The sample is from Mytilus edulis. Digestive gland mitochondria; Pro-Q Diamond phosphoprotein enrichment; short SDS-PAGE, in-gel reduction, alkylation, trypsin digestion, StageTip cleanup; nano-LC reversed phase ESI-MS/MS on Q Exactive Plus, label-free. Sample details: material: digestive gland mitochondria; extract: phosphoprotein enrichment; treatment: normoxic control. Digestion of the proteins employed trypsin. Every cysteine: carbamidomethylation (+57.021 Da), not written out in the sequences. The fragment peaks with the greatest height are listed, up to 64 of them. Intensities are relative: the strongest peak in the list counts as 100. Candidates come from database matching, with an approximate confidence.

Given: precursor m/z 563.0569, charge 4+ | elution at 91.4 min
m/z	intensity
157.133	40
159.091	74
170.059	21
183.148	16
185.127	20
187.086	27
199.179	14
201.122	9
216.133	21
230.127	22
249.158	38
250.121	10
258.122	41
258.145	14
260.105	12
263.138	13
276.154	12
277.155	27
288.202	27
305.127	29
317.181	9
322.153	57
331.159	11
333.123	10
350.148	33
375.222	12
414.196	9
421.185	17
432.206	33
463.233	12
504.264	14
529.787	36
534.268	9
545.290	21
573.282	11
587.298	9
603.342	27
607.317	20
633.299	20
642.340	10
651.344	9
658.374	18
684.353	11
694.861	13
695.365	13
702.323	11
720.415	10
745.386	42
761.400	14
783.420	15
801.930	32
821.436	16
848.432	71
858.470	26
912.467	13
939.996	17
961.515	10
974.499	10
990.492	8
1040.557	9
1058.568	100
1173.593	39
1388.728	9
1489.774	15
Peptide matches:
1) LAWYLITSKDPISKEEVEK: 0.99
Modified residues: none
Formula: C104H165N23O32
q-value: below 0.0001
Protein: TraB domain-containing protein (MEDL_27325, A0A8S3RWN0)
Location: 215-233
Organism: Mytilus edulis
Measured neutral mass: 2248.198 Da
Order not shown by the fragments: L1-A2, K14-E15, E18-K19
Peak identities: 1058.57 [y9], 159.09 [Imm-W], 848.43 [y7], 322.15 [int. WY-CO], 745.39 [y13++], 258.12 [int. AW], 157.13 [a2], 1173.59 [y10], 249.16 [int. YL-CO], 529.79 [y9++], 432.21 [int. TSKD], 350.15 [int. WY], 801.93 [y14++], 277.16 [int. YL], 858.47 [y15++], 230.13 [int. AW-CO], 216.13 [int. SK], 185.13 [b2], 421.19 [int. AWY], 940.00 [y16++], 1489.77 [y13], 258.15 [y2-H2O], 761.40 [y6], 504.26 [y4], 695.37 [y12++ M+1], 694.86 [y12++], 463.23 [int. WYL], 276.15 [y2], 375.22 [y3], 331.16 [int. SKD], 684.35 [int. PISKEE], 961.52 [y8], 642.34 [y11-H2O++], 317.18 [int. TSK], 1388.73 [y12], 201.12 [int. IS], 587.30 [y10++], 534.27 [b4], 1040.56 [y9-H2O], 651.34 [y11++]